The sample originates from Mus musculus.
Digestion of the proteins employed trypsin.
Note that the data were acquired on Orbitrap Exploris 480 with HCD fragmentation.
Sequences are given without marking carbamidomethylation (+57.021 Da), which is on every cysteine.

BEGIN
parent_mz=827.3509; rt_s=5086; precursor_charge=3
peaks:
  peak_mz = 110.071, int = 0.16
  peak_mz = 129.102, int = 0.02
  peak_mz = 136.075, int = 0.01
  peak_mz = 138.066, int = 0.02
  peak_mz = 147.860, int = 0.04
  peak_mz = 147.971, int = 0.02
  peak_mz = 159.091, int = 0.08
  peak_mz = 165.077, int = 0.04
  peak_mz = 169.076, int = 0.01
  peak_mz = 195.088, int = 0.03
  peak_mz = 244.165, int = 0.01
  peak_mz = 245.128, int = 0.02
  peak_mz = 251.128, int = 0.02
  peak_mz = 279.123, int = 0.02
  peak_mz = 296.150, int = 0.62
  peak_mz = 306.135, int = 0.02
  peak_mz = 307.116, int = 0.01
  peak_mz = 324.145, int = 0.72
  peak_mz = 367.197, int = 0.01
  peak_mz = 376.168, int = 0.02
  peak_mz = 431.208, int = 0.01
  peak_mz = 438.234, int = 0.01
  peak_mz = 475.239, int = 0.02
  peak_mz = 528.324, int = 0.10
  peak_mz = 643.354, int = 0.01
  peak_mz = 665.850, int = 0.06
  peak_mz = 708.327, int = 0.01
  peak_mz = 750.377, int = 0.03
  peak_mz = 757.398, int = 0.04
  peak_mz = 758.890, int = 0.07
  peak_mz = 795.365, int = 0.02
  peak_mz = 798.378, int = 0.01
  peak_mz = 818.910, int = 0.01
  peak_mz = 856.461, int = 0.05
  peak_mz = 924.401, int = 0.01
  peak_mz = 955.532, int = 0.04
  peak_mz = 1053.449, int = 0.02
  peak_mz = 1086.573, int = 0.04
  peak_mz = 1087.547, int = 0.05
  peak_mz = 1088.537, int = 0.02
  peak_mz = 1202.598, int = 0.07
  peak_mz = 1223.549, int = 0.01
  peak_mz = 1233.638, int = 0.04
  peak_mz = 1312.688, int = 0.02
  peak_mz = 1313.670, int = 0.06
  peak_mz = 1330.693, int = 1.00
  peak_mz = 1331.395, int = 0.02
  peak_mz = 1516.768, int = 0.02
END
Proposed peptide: ESENEANPEEQGLEESGEEFAR, 0.60
Observed mass: 2479.031 Da
Annotation:
- y9+, 1053.449
- y7+, 795.365
- y8+, 924.401
- y6+, 708.327
- y11+, 1223.549
Likely co-fragmented peptide: HWPFMVVNDAGRPK (2+, m/z 827.42): y2+ 244.165, b2+ 324.145, y5+ 528.324, y6+ 643.354, y7+ 757.398, b6+ 798.378, y8+ 856.461, y9+ 955.532, y10+ 1086.573, y11+ 1233.638, y12+ 1330.693, y13+ 1516.768